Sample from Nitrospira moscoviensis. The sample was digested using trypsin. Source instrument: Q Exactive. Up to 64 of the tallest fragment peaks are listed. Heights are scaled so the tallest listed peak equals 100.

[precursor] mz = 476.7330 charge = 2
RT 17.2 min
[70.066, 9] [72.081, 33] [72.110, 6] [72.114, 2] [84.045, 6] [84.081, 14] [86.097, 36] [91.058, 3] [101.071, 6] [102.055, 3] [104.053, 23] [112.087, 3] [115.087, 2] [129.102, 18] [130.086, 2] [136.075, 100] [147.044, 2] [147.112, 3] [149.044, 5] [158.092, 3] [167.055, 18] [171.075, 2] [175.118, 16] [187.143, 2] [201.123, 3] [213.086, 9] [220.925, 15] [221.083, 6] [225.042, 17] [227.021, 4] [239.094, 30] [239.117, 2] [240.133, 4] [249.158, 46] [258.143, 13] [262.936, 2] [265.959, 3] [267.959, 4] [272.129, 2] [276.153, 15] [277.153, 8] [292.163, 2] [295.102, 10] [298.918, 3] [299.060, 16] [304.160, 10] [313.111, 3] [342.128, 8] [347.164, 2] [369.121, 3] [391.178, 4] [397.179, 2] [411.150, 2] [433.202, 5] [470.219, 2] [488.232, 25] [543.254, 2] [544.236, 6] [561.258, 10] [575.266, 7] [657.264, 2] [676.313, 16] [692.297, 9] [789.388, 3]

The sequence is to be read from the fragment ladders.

The precursor at m/z 476.7330, charge 2+, has a neutral mass of 951.451 Da.

y-ion series, C-terminus onward, starting at 19.018 (water plus a proton):
y1 147.112: +128.094 = K
y2 276.153: +129.041 = E
y3 391.178: +115.025 = D
y4 488.232: +97.054 = P
y5 575.266: +87.034 = S
y6 676.313: +101.047 = T
y7 789.388: +113.075 = L/I
Final y -> MH+: 163.07 = Y

The peptide YLTSPDEK is the match, with a theoretical mass of 951.455 Da. The masses do not tell L from I, so that choice is not read from the ladders.

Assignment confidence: 99%
Assigned peaks: y1 = 147.112, y2 = 276.153, y3 = 391.178, y4 = 488.232, y5 = 575.266, y6 = 676.313, y7 = 789.388, b2 = 277.153, y1-H2O = 129.102, y1-NH3 = 130.086, y2-H2O = 258.143, y4-H2O = 470.219, a2 = 249.158, internal PD = 213.086, internal PDE = 342.128, immonium P = 70.066, immonium E-H2O = 84.045, immonium K-NH3 = 84.081, immonium L/I = 86.097, immonium E = 102.055, immonium Y = 136.075